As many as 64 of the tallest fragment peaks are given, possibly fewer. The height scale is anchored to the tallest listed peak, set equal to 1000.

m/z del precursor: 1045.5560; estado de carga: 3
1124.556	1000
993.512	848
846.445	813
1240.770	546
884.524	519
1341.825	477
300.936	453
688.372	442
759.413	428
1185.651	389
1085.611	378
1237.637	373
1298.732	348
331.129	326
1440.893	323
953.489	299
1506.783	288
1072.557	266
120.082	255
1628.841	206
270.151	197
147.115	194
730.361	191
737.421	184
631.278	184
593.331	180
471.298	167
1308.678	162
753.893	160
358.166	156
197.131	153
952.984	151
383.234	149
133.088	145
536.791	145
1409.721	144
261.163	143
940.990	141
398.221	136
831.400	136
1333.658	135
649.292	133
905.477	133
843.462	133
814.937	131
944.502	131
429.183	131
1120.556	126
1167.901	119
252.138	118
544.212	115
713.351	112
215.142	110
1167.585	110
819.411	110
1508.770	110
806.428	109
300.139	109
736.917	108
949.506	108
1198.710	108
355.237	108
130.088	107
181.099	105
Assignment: FIHFGQLTQLITNDPTAIMFSAGNEQLK (confidence 0.99)
Molecular formula: C142H220N36O42S
Share of listed intensity explained: 59%
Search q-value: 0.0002
Protein match: 5-amino-6-ribitylamino-2,4(1H, 3H)-pyrimidinedione 5'-phosphate phosphatase (Promiscuous) (ribZC, A0A1D2KYN2)
Protein positions: 134-161
Organism: Brochothrix thermosphacta
Precursor neutral mass: 3133.646 Da
Peak identities:
- 147.115: y1
- 688.372: y6
- 759.413: y7
- 846.445: y8
- 993.512: y9
- 1124.556: y10
- 1237.637: y11
- 1308.678: y12
- 1409.721: y13
- 1506.783: y14
- 753.893: y14^2
- 261.163: b2
- 398.221: b3
- 843.462: b7
- 944.502: b8
- 1072.557: b9
- 536.791: b9^2
- 1185.651: b10
- 593.331: b10^2
- 1298.732: b11
- 1628.841: b14
- 814.937: b14^2
- 949.506: b17^2
- 130.088: y1-NH3
- 713.351: b6-NH3
- 806.428: b14-NH3^2
- 905.477: b16-NH3^2
- 940.990: b17-NH3^2
- 197.131: int LT-H2O
- 215.142: int LT
- 331.129: int TND
- 355.237: int QLI
- 383.234: int PTAI
- 120.082: immonium F

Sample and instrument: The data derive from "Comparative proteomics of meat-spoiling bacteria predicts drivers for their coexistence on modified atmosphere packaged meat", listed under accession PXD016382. The proteins were cleaved with trypsin. Fragmentation by HCD; spectra measured on Q Exactive HF-X.